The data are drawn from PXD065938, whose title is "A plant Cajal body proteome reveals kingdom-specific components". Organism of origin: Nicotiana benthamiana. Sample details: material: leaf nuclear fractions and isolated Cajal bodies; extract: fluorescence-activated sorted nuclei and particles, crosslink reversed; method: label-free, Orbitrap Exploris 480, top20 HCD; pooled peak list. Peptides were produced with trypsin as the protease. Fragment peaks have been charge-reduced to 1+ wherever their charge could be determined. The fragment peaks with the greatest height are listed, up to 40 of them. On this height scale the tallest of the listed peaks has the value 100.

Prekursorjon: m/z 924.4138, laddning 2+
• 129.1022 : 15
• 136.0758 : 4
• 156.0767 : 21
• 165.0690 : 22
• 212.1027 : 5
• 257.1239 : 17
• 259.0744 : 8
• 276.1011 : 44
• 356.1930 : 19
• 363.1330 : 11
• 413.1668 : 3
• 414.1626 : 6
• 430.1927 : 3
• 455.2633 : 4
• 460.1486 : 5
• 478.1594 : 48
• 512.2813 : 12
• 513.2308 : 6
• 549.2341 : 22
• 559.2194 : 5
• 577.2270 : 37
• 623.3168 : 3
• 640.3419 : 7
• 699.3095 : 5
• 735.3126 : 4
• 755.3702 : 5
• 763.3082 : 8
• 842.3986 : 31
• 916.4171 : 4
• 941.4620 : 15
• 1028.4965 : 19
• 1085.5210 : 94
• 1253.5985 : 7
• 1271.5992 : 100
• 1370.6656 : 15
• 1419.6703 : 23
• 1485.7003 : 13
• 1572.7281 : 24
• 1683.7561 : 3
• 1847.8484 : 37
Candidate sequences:
  M[+15.9949]QSDVWGSVSDQGVVTH [near certain]
Molecular formula: C77H118N22O29S | Error: -1.4 ppm | Intensity explained: 85% | Bonds covered: 15 of 16 | Neutral mass: 1846.813 Da | Order taken from the database: M1-Q2
Explained peaks: {"1271.5992": "y12", "1085.5210": "y11", "478.1594": "b4", "276.1011": "b2", "577.2270": "b5", "842.3986": "y8", "1572.7281": "y15", "549.2341": "a5", "156.0767": "y1", "1028.4965": "y10", "356.1930": "y3", "257.1239": "y2", "1370.6656": "y13", "941.4620": "y9", "1485.7003": "y14", "512.2813": "y5", "363.1330": "b3", "763.3082": "b6", "259.0744": "b2-NH3", "640.3419": "y6", "1253.5985": "y12-H2O", "414.1626": "b4-CH4SO", "513.2308": "b5-CH4SO", "559.2194": "b5-H2O", "460.1486": "b4-H2O", "699.3095": "b6-CH4SO", "212.1027": "b2-CH4SO", "755.3702": "y7", "735.3126": "a6", "455.2633": "y4", "623.3168": "y6-NH3", "1683.7561": "y16-NH3", "430.1927": "internal-QSDV"}